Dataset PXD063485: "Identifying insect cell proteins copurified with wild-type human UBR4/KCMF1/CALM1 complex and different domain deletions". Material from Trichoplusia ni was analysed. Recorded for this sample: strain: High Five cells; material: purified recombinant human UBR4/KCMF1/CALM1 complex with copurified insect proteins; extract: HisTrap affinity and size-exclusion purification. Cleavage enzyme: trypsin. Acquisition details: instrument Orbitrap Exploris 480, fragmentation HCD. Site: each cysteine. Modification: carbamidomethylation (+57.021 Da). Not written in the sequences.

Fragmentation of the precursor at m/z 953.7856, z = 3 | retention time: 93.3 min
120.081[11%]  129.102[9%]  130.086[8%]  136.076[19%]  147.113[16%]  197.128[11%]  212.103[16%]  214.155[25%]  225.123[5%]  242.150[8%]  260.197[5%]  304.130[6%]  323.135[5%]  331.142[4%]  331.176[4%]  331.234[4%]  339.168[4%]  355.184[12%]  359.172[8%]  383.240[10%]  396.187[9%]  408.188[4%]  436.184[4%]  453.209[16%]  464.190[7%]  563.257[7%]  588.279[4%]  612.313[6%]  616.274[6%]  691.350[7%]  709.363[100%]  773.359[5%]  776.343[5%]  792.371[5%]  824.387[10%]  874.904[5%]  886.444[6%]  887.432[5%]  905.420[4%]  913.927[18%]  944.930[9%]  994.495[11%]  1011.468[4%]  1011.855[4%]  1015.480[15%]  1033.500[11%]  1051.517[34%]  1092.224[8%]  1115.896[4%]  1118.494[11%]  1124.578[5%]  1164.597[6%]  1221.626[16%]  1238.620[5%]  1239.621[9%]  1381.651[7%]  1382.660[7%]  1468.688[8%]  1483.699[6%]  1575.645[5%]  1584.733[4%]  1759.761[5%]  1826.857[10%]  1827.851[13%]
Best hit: QLNGGYSALEPNFSCGLGGLDPGGDHVK
Match probability: 90%
Lower-ranked matches: none found
PTMs: only the fixed ones
Chemical formula: C123H187N35O42S
Mass error: +2.0 ppm
Explained intensity: 78%
Bonds covered: 13 of 27
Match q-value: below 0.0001
Observed mass: 2858.335 Da
Ion assignments: y1 at 147.113 | y3 at 383.240 | y6 at 612.313 | y7 at 709.363 | y7++ at 355.184 | y8 at 824.387 | y10 at 994.495 | y11 at 1051.517 | y12 at 1164.597 | y13 at 1221.626 | y14 at 1381.651 | y15 at 1468.688 | y18 at 1826.857 | y18++ at 913.927 | b2 at 242.150 | b10 at 1033.500 | y1-H2O at 129.102 | y1-NH3 at 130.086 | y7-H2O at 691.350 | y18-NH3++ at 905.420 | b2-NH3 at 225.123 | b3-NH3 at 339.168 | b4-NH3 at 396.187 | b5-NH3 at 453.209 | b6-NH3 at 616.274 | b8-H2O at 773.359 | b9-H2O at 886.444 | b9-NH3 at 887.432 | b10-H2O at 1015.480 | a2 at 214.155 | int(PN) at 212.103 | int(CGL) at 331.142 | int(PNF) at 359.172 | int(PGGDH) at 464.190 | int(PGGDHV) at 563.257 | immonium F at 120.081 | immonium Y at 136.076 | y14 13C at 1382.660 | y18 13C at 1827.851